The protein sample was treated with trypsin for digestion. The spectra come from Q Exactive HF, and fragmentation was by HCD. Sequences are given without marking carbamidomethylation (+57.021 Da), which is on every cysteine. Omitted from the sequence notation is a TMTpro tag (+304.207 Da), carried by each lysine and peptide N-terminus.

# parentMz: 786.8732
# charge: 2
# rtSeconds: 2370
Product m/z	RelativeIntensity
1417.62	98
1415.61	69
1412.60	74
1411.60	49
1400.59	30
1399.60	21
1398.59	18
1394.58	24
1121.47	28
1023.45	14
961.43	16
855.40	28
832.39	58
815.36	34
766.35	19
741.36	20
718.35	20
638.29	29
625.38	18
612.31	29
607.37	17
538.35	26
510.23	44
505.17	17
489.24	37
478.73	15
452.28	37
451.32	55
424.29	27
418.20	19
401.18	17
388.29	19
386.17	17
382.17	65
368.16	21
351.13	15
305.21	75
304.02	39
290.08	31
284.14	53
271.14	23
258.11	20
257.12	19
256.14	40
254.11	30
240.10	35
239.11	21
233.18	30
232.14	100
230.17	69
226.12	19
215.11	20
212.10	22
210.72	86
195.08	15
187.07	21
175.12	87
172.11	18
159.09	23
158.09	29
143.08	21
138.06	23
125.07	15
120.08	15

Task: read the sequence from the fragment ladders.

Precursor m/z 786.8732, charge 2+, neutral mass 1571.732 Da.

y series from the C-terminal end, starting value H2O + H+ (19.018):
y1 175.12: +156.10 = R
y2 232.14: +57.02 = G
y 418.20: +186.06 = a gap (could be W, or A + D, or E + G, in either order)
y 489.24: +71.04 = A
y 718.35: +229.11 = a gap (could be Q + T, in either order)
y 832.39: +114.04 = N
y 961.43: +129.04 = E
y 1121.47: +160.04 = C(+57.02)
From the last y ion up to MH+: 451.27 = F with the terminal +304.21

b ladder, starting at 1.007 for a proton, read from the N-terminus:
b1 452.28: +451.27 = F with the terminal +304.21
b2 612.31: +160.03 = C(+57.02)
b3 741.36: +129.05 = E
b4 855.40: +114.04 = N

Combined: FCEN{229.11}A{186.06}GR. These steps give only the mass of each gap.

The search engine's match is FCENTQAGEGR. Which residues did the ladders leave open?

229.11: TQ, 229.106 by calculation
186.06: GE, 186.064 by calculation
The peptide's calculated mass is 1571.732 Da.

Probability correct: 99%
Ion assignments: {"120.08": "immonium F", "158.09": "y1-NH3+", "175.12": "y1+", "215.11": "y2-NH3+", "232.14": "y2+", "240.10": "int. AGE-H2O", "257.12": "int. QAG", "258.11": "int. AGE", "305.21": "tag ion", "386.17": "int. QAGE", "401.18": "y4-NH3+", "418.20": "y4+", "424.29": "a1+", "452.28": "b1+", "489.24": "y5+", "505.17": "int. CENT", "612.31": "b2+", "718.35": "y7+", "741.36": "b3+", "815.36": "y8-NH3+", "832.39": "y8+", "855.40": "b4+", "961.43": "y9+", "1121.47": "y10+"}